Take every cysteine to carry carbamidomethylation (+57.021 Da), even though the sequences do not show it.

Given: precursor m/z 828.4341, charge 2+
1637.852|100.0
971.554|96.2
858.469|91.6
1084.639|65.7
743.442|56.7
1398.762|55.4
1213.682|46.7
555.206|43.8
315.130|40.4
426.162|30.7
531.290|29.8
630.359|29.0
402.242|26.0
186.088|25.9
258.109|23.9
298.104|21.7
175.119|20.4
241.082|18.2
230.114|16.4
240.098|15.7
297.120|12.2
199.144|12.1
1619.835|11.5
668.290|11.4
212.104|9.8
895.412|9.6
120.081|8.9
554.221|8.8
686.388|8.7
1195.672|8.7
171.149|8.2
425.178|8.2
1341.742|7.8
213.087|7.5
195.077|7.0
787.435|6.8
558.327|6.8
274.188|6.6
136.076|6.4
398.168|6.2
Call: QEGQELLDLVEQVR, 99%
Elemental formula: C70H118N20O26 | Theoretical neutral mass: 1654.8526 Da | Mass error: +0.6 ppm | Matched intensity: 78% | Cleavages seen: 11 of 13 | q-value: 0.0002 | Protein's organism: Streptomyces rimosus | Observed mass: 1654.854 Da
Annotation: 175.119: y1 | 186.088: GQ internal | 230.114: a2 | 240.098: b2-H2O | 241.082: b2-NH3 | 258.109: b2 | 274.188: y2 | 297.120: b3-H2O | 298.104: b3-NH3 | 315.130: b3 | 425.178: b4-H2O | 426.162: b4-NH3 | 531.290: y4 | 554.221: b5-H2O | 555.206: b5-NH3 | 630.359: y5 | 668.290: b6-NH3 | 743.442: y6 | 858.469: y7 | 895.412: b8-H2O | 971.554: y8 | 1084.639: y9 | 1195.672: y10-H2O | 1213.682: y10 | 1341.742: y11 | 1398.762: y12

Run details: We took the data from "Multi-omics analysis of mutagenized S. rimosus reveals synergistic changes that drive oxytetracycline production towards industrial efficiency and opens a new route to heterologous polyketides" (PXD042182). Organism: Streptomyces rimosus subsp. rimosus. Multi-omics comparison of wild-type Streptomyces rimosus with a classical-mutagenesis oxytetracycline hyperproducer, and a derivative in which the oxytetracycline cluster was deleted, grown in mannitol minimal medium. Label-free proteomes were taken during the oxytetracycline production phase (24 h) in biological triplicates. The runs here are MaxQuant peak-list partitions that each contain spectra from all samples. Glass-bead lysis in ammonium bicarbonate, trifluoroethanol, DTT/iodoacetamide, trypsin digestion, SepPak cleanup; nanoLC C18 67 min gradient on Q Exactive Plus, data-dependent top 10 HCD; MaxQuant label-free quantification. Protease used: trypsin. The software merged each recognised isotope cluster into one peak at charge 1.